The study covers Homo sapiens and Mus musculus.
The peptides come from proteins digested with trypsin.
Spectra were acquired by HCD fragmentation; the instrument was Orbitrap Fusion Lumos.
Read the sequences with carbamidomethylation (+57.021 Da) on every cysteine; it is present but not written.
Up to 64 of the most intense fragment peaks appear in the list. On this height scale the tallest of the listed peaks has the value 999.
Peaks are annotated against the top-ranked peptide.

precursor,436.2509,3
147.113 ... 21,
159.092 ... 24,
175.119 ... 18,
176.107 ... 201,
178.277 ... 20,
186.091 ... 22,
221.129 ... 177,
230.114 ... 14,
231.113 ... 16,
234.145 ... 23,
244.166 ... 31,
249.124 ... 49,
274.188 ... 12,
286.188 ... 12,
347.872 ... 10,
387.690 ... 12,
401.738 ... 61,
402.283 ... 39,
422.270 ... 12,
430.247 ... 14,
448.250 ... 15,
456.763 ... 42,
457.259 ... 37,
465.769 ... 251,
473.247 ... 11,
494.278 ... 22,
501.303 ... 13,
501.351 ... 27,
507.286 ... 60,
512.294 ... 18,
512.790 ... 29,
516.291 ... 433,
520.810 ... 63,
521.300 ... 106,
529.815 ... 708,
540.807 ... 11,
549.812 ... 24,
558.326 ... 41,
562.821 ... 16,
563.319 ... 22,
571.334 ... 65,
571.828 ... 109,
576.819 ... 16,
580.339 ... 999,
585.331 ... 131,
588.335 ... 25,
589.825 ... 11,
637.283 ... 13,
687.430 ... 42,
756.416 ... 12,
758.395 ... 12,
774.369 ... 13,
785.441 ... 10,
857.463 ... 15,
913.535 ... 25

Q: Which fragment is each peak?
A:
147.113: y1
402.283: y3
501.351: y4
687.430: y5
422.270: y6^2+
529.815: y8^2+
580.339: y9^2+
249.124: b2
286.188: y2-17
913.535: y7-17
520.810: y8-18^2+
521.300: y8-17^2+
571.334: y9-18^2+
571.828: y9-17^2+
231.113: b2-18
221.129: a2
430.247: parent-18^3+
230.114: internal TQ
473.247: internal TQSR
159.092: Imm-W

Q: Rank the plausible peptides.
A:
1. FTQSRWVVRK - 0.99

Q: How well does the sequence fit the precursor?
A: The m/z should be 436.2508 in theory, so the error is +0.2 ppm.

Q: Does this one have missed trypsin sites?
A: Cleavage did not occur after R5 and R9; the total is 2.